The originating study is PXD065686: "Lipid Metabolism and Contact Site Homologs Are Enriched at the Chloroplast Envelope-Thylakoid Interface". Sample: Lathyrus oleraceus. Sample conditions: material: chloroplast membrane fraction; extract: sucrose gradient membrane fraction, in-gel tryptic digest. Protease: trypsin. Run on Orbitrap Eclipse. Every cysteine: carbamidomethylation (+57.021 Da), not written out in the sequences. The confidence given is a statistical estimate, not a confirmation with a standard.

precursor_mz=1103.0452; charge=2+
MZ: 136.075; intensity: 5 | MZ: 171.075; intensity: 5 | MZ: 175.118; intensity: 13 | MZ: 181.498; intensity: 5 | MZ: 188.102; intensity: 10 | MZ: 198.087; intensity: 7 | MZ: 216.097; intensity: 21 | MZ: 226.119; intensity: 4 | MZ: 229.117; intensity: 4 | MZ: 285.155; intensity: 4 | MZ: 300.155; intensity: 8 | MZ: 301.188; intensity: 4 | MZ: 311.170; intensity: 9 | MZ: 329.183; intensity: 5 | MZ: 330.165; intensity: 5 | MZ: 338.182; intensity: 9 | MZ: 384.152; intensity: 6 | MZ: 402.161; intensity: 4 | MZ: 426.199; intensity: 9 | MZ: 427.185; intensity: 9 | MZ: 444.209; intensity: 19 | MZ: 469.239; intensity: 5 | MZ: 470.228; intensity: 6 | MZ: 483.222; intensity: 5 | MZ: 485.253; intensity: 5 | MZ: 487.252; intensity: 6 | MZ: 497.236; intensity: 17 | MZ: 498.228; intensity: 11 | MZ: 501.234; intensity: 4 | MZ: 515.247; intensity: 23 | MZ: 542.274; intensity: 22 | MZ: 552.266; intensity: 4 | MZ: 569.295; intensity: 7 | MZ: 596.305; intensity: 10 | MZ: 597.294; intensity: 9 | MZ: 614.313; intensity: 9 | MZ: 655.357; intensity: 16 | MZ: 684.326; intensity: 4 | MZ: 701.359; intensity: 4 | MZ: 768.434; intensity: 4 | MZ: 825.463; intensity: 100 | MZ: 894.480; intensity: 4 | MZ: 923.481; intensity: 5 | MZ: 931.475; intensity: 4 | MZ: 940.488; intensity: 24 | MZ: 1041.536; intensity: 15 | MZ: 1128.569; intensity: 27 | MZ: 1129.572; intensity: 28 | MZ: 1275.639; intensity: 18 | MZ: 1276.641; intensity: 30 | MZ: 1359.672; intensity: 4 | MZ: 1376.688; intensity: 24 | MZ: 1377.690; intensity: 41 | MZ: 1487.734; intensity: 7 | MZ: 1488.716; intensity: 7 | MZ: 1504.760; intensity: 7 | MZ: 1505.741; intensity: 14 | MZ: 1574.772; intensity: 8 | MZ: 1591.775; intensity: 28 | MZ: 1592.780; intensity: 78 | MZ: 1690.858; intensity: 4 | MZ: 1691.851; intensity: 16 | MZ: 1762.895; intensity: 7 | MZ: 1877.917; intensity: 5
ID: NTLDAVSQTFSTN(deam)GILGFYR
How sure: confident, 99%
Modifications: deamidation on N13; Chemical formula: C98H149N25O33; Calculated monoisotopic mass: 2204.0750 Da; Intensity explained: 65%; Source protein: Protein MITOFERRINLIKE 1 (KIW84_012746, A0A9D5BIA6); Residues: 118-137; Order not shown by the fragments: N1-T2
Ions assigned:
136.08  Imm-Y
175.12  y1
188.10  a2
198.09  b2-H2O
216.10  b2
229.12  internal LD
300.16  internal LDA
301.19  a3
311.17  b3-H2O
329.18  b3
330.17  internal TLD
338.18  y2
426.20  b4-H2O
427.19  b4-NH3
444.21  b4
485.25  y3
487.25  a5
497.24  b5-H2O
515.25  b5
542.27  y4
596.31  b6-H2O
597.29  b6-NH3
614.31  b6
655.36  y5
684.33  b7-NH3
768.43  y6
825.46  y7
940.49  y8
1041.54  y9
1128.57  y10
1129.57  y10 M+1
1275.64  y11
1359.67  y12-NH3
1376.69  y12
1487.73  y13-NH3
1504.76  y13
1591.78  y14
1690.86  y15